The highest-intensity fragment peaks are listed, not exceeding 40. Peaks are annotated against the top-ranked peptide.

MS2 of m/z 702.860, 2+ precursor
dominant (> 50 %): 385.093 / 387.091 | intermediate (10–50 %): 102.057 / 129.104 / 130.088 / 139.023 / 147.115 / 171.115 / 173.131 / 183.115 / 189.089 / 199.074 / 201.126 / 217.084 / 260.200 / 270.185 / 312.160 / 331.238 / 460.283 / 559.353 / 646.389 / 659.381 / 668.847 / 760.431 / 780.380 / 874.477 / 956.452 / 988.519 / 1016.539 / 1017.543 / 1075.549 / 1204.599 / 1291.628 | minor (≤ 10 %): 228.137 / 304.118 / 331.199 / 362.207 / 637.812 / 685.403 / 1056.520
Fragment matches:
1075.549,y10
147.115,y1
201.126,b2
460.283,y4
173.131,a2
1291.628,y12
988.519,y9
874.477,y8
331.238,y3
183.115,b2-H2O
312.160,b3-H2O
760.431,y7
217.084,int(SE)
1204.599,y11
646.389,y6
260.200,y2
129.104,y1-H2O
102.057,E immonium
130.088,y1-NH3
559.353,y5
199.074,int(SE-H2O)
189.089,int(SE-CO)
304.118,int(SES)
Match: ISESNNNSVEALK, high
PTMs: none
Molecular formula: C57H97N17O24
Monoisotopic mass: 1403.6892 Da
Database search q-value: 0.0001

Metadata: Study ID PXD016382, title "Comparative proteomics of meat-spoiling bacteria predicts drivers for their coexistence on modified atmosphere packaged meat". Experimental condition: material: bacterial cells; medium: meat simulation medium; time: exponential growth phase. The protein sample was treated with trypsin for digestion. The peptide ions were fragmented by HCD; the mass spectrometer was Q Exactive HF-X.